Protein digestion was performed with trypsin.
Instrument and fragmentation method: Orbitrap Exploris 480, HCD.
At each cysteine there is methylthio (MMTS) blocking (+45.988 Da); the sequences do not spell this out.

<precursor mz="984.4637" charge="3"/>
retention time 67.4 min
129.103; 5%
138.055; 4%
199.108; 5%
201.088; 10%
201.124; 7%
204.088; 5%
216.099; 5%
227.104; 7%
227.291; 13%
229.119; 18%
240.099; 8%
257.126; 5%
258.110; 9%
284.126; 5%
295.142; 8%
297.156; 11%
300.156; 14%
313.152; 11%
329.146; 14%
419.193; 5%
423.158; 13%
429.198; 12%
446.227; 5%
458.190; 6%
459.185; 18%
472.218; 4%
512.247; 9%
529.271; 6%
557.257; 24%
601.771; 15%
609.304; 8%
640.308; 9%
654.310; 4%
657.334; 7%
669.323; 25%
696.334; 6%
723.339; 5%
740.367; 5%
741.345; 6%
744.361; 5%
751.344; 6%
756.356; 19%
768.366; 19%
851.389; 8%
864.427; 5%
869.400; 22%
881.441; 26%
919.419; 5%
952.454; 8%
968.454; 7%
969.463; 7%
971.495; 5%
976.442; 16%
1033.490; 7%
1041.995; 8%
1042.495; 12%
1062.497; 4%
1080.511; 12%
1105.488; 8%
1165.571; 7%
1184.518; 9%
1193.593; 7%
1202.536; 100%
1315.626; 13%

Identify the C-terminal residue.
Glutamate (E)

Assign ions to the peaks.
199.108 -> internal-PE-CO; 201.088 -> internal-EA; 201.124 -> a(2); 216.099 -> internal-SQ; 227.104 -> internal-PE; 229.119 -> b(2); 240.099 -> internal-EQ-H2O; 257.126 -> internal-QQ; 258.110 -> internal-EQ; 284.126 -> internal-PEG; 295.142 -> internal-QPS-H2O; 297.156 -> internal-QPA; 300.156 -> b(3); 313.152 -> internal-QPS; 329.146 -> internal-AEQ; 429.198 -> b(4); 458.190 -> internal-EAEQ; 459.185 -> y(4); 472.218 -> internal-QSQQ; 512.247 -> internal-PAQSQ; 557.257 -> b(5); 601.771 -> y(11)++; 609.304 -> internal-PSQPAQ; 640.308 -> internal-PAQSQQ; 654.310 -> b(6); 669.323 -> y(6); 723.339 -> b(7)-H2O; 741.345 -> b(7); 756.356 -> y(7); 851.389 -> b(8)-H2O; 869.400 -> b(8); 919.419 -> y(8); 976.442 -> y(9); 1033.490 -> y(19)-NH3++; 1041.995 -> y(19)++; 1042.495 -> y(19)++ isotope; 1105.488 -> y(10); 1184.518 -> y(11)-H2O; 1202.536 -> y(11); 1315.626 -> y(12)

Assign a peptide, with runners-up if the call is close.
{"VEAEQPSQPAQSQQQLPEGYSPIHSSE": 0.99}

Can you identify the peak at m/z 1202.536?
Peak at m/z 1202.536, assigned y(11): the last 11 residues (PEGYSPIHSSE), charge 1+.